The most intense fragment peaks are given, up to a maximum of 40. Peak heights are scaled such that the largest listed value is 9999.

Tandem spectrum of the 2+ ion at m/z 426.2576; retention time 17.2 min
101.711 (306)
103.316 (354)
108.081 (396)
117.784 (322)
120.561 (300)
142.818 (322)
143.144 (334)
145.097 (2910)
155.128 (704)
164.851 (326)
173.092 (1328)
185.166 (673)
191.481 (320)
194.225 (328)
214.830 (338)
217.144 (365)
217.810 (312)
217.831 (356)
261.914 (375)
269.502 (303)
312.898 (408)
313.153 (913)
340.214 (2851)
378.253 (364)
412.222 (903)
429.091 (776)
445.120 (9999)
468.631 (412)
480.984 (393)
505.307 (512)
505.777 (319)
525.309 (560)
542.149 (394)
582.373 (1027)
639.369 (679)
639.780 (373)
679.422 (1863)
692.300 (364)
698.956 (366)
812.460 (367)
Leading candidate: TAPSQVLK(+8.01)
Match confidence: 0.25
Competing matches: something unlisted (0.75)
Precursor neutral mass: 850.501 Da
Annotated peaks: a2 = 145.097, y1 = 155.128, b2 = 173.092, internal-PSQ = 313.153, y6++ = 340.214, y5 = 582.373, y6 = 679.422

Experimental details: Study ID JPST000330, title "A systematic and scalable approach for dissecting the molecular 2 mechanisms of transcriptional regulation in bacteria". The sample was prepared from Escherichia coli. SILAC-labelled E. coli lysates were enriched for proteins binding immobilised promoter DNA versus scrambled DNA, digested and analysed by LC-MS/MS on an LTQ Orbitrap Elite. Digest: trypsin. Fragmentation by HCD; spectra measured on LTQ Orbitrap Elite.